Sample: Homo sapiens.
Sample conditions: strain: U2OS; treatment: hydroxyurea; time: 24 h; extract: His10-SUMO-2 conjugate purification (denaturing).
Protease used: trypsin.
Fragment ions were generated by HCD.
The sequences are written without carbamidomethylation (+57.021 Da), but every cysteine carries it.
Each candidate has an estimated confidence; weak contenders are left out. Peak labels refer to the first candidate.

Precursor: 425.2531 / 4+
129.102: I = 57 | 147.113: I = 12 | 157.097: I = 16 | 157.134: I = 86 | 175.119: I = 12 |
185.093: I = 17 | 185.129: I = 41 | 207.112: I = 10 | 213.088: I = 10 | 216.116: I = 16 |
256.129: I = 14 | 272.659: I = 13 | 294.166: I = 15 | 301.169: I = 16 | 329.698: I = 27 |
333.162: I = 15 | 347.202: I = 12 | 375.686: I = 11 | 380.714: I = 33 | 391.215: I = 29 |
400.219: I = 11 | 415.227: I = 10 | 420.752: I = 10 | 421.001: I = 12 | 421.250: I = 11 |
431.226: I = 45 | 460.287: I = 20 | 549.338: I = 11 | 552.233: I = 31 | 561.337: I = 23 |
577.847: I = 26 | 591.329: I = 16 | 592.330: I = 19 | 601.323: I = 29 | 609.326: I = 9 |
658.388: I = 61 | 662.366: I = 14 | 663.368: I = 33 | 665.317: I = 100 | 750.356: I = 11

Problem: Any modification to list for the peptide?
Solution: No reportable modification.

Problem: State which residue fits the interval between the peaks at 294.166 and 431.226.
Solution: For a gap of 137.060, the match is histidine (H), with residue mass 137.059.

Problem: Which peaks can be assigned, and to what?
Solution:
- LA-CO internal, 157.134
- y1+, 175.119
- LA internal, 185.129
- b3-H2O++, 207.112
- b3++, 216.116
- GPT internal, 256.129
- b4++, 272.659
- b2+, 294.166
- b5++, 301.169
- y6++, 329.698
- y3+, 347.202
- b7-H2O++, 391.215
- b7++, 400.219
- p-H2O++++, 420.752
- p-NH3++++, 421.001
- p-NH3++++ isotope, 421.250
- b3+, 431.226
- y4+, 460.287
- y10++, 549.338
- y5+, 561.337
- y11++, 577.847
- y6+, 658.388

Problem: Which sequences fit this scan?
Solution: {"RHHLGPTLKPTLATR": "near certain"}

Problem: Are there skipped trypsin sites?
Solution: The number of missed sites is 1: after R1.

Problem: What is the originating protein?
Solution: Methyl-CpG-binding domain protein 1 (MBD1, Q9UIS9), residues 414 to 428.

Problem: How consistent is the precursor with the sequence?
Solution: Calculated m/z 425.2535 implies an error of -0.9 ppm.

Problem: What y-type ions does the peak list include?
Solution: y1, y3, y4, y5, y6, y10 and y11.